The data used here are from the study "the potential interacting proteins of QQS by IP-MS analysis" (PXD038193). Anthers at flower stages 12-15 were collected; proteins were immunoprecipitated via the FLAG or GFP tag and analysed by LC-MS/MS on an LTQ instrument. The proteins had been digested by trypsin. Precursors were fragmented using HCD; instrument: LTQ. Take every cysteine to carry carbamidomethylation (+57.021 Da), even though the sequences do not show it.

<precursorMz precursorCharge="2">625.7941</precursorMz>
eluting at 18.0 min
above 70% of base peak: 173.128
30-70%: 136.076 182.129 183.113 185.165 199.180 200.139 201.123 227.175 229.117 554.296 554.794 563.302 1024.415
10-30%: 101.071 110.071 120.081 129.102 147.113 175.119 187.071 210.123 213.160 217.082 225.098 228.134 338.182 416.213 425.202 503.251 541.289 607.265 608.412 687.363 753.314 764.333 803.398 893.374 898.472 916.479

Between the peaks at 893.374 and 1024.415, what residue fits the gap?
The two peaks differ by 131.041; this matches methionine (M), residue mass 131.040.

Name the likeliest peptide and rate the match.
- LLMETCQEAR - 0.99

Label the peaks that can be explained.
a2 199.180, y8 1024.415, b2 227.175, y7 893.374, y6 764.333, y1 175.119, Q immonium 101.071, y4 503.251